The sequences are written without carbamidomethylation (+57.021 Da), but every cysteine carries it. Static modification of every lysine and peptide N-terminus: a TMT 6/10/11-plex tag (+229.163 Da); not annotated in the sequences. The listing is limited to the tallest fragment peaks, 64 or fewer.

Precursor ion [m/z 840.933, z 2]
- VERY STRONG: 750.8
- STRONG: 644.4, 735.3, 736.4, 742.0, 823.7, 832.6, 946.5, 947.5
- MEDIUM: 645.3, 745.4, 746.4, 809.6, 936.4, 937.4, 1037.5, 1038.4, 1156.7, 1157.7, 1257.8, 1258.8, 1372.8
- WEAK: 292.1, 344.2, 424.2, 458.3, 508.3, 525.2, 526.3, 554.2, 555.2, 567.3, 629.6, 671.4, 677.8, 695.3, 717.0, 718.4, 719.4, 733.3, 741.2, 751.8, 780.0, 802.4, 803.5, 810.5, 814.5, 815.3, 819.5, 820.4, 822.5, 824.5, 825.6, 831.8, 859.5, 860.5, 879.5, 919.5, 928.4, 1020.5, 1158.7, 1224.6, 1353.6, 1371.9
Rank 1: VESVTGGSPLTNQY, 99%
Elemental formula: C70[13C]4H118N17[15N]O26
Theoretical neutral mass: 1679.8569 Da
Matched intensity: 34%
Backbone bonds with an ion: 8 of 13
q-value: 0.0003
Protein: All-trans-retinol 13,14-reductase (Retsat, Q8VHE9)
Residues: 511-524
Species: Rattus norvegicus
Precursor neutral mass: 1679.851 Da
Peptide ends: one end was not made by the enzyme
Peak assignments: [(292.1, "y2-H2O"), (424.2, "y3"), (458.3, "b2"), (508.3, "y4-NH3"), (525.2, "y4"), (526.3, "y4 13C"), (644.4, "b4"), (645.3, "b4 13C"), (735.3, "y6"), (745.4, "b5"), (802.4, "b6"), (822.5, "y7"), (859.5, "b7"), (879.5, "y8"), (919.5, "y9-NH3"), (928.4, "b8-H2O"), (936.4, "y9"), (946.5, "b8"), (1020.5, "y10-NH3"), (1037.5, "y10"), (1156.7, "b10"), (1257.8, "b11"), (1353.6, "b12-H2O")]

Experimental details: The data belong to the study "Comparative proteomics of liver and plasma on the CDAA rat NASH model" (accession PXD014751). Taxonomy: Rattus norvegicus. Experimental condition: strain: Han Wistar (RjHan:WI); time: 12 weeks on diet; diet: CDAA and CSAA animals mixed in one TMT plex. Protease: trypsin. Instrument: Orbitrap Fusion Lumos; fragmentation: CID. The fragment scans are low resolution (about ±0.5 m/z).